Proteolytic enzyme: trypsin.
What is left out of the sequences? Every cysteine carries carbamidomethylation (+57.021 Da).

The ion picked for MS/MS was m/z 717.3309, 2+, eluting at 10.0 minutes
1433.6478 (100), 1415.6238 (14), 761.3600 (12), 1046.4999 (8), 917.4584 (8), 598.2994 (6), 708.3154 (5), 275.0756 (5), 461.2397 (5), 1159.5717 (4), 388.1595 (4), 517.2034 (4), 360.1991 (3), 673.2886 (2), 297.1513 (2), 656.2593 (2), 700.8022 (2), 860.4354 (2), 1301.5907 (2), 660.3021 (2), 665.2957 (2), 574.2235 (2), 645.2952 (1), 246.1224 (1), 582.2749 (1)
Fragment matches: y3+ +GQR = 360.1991, y4+ +T = 461.2397, y5+ +H = 598.2994, y6+ +Y = 761.3600, y7+ +V = 860.4354, y8+ +G = 917.4584, y9+ +E = 1046.4999, y10+ +I = 1159.5717, y11++ +C = 660.3021, b2+ +NC = 275.0756, b3+ +I = 388.1595, b4+ +E = 517.2034, b5+ +G = 574.2235, b6+ +V = 673.2886, y11-H2O+ = 1301.5907, b6-NH3+ = 656.2593, a6+ = 645.2952, parent-H2O++ = 708.3154, parent+ = 1433.6478
Possible peptides:
- NCIEGVYHTGQR	0.99
Elemental formula: C59H92N20O20S; Calculated mass: 1432.6517 Da; Precursor mass error: -3.1 ppm; Share of listed intensity explained: 89%; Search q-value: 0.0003; Stretches of unproven order: G10-R12